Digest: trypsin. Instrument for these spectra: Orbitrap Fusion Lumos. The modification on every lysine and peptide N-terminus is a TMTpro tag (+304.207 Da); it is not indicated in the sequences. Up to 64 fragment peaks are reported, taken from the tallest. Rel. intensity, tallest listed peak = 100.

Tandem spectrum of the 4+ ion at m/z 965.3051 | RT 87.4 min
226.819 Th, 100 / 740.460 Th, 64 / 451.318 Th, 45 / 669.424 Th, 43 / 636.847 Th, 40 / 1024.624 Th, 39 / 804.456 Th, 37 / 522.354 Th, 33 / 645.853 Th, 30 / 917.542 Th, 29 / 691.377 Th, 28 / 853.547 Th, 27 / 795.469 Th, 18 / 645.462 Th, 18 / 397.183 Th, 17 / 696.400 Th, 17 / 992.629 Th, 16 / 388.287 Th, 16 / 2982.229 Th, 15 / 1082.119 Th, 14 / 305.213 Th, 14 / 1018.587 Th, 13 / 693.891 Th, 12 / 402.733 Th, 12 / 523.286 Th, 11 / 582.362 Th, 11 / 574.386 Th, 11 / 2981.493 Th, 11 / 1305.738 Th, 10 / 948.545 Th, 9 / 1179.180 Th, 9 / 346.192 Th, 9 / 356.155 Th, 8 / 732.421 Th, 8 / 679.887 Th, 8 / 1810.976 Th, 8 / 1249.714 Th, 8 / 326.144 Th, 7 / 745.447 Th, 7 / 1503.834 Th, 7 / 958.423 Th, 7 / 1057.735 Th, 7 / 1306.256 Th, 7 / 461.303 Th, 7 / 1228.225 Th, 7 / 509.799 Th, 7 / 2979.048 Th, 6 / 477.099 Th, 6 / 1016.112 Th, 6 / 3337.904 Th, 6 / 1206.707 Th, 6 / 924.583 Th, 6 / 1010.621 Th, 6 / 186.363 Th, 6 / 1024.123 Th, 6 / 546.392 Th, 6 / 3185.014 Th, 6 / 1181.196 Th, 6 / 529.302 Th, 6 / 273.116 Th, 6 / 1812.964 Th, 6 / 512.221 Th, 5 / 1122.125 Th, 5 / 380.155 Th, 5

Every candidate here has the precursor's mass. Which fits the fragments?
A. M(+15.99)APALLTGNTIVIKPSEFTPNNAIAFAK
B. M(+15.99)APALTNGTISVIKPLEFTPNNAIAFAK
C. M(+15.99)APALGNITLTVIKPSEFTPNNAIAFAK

A, peptide M(+15.99)APALLTGNTIVIKPSEFTPNNAIAFAK. b and y ion matches: 17 for A, 11 for B and 15 for C.

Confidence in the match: 99%
Identified fragments: y1 at 451.318 | y2 at 522.354 | y3 at 669.424 | y4 at 740.460 | y5 at 853.547 | y6 at 924.583 | y9 at 1249.714 | y14 at 1810.976 | y15^2+ at 1122.125 | y17^2+ at 1228.225 | b2 at 523.286 | b4 at 691.377 | b5 at 804.456 | b6 at 917.542 | b7 at 1018.587 | b14^2+ at 1024.624 | b17^2+ at 1181.196 | b14-NH3^2+ at 1016.112 | internal TGN at 273.116 | internal PNN at 326.144 | internal PNNA at 397.183 | internal IK at 546.392 | internal VIK at 645.462 | cleaved tag at 305.213